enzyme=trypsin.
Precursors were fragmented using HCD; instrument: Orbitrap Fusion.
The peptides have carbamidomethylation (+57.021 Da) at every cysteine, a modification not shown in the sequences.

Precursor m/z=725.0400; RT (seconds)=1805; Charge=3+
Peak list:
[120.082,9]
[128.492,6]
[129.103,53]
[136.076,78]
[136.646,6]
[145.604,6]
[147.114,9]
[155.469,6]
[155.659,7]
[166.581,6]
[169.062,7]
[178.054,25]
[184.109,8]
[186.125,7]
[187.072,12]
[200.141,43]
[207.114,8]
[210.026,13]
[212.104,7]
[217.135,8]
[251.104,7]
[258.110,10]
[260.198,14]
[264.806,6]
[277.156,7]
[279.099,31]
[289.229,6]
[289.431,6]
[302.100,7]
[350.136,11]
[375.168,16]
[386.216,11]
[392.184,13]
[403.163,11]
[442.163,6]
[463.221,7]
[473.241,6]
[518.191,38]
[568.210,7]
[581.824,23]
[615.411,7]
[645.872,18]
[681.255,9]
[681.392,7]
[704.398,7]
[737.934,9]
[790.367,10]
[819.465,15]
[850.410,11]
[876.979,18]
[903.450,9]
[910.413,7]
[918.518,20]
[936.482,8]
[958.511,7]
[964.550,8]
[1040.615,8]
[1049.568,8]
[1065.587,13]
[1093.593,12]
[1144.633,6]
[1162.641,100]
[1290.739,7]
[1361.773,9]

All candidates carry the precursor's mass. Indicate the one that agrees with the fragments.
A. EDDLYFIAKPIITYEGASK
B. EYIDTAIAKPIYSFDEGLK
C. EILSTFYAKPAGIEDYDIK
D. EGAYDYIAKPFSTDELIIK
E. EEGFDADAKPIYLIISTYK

D, that is, EGAYDYIAKPFSTDELIIK. The counts of b and y ions that match are 1 for A, 2 for B, 2 for C, 17 for D and 1 for E.

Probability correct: 0.99
Peak assignments: [(1162.64, "y10"), (136.08, "imm Y"), (129.10, "y1-H2O"), (200.14, "internal AK"), (518.19, "b5-H2O"), (279.10, "internal YD"), (581.82, "y10(2+)"), (918.52, "y8"), (876.98, "y15(2+)"), (645.87, "y11(2+)"), (819.47, "y14(2+)"), (260.20, "y2"), (1065.59, "y9"), (392.18, "internal DYI"), (187.07, "b2"), (403.16, "b4-H2O"), (350.14, "internal AYD"), (258.11, "b3"), (120.08, "imm F"), (147.11, "y1"), (681.26, "b6-H2O"), (737.93, "y13(2+)"), (1361.77, "y12"), (615.41, "y5"), (463.22, "internal DYIA"), (251.10, "internal YD-CO"), (169.06, "b2-H2O"), (1290.74, "y11"), (277.16, "internal YI"), (958.51, "y16(2+)"), (681.39, "y12(2+)"), (442.16, "internal YDY"), (1144.63, "y10-H2O")]